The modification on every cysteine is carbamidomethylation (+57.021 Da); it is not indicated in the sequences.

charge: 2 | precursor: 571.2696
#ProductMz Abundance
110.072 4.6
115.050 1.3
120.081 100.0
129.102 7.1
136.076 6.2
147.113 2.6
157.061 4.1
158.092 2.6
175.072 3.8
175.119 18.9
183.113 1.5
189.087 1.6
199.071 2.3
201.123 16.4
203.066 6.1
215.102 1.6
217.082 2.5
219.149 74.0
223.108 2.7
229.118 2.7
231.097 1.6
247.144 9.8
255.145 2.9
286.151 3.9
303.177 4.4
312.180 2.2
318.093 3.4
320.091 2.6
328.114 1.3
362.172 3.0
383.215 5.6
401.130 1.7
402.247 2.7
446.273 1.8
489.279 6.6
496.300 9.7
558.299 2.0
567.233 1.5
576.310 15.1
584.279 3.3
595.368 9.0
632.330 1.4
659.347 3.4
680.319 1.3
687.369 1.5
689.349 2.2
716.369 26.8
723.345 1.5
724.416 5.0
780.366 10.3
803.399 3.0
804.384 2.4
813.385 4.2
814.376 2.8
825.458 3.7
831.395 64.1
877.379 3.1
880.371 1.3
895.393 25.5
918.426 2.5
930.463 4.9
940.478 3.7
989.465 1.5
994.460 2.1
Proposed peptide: FVDGM(ox)SSVQR
Conf.: 0.99
Other contenders: none
Chemical formula: C47H76N14O17S; Theoretical neutral mass: 1140.5234 Da; Bonds covered: 9 of 9; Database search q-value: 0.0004; Stretches of unproven order: none
Fragment matches:
imm F: 120.081
int. SS-H2O: 157.061
y1-NH3: 158.092
int. SS: 175.072
y1: 175.119
int. VD: 215.102
a2: 219.149
b2: 247.144
y2-NH3: 286.151
y2: 303.177
int. DGM(ox): 320.091
b3: 362.172
y3: 402.247
y4: 489.279
y5-H2O: 558.299
y5: 576.310
y6-CH4SO: 659.347
y7-CH4SO: 716.369
y6: 723.345
y7: 780.366
y8-CH4SO: 831.395
y8-H2O: 877.379
y8: 895.393
y9-CH4SO: 930.463
y9: 994.460

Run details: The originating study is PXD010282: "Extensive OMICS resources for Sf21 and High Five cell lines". Species listed for the study: Spodoptera frugiperda and Trichoplusia ni. Sample conditions: strain: Sf21; material: cells; extract: tryptic peptides, high pH reversed-phase prefractionated; method: MaxQuant Andromeda peak list, HCD FTMS. The proteins underwent trypsin digestion. Where isotope peaks gave a fragment's charge, it was converted to its singly charged m/z.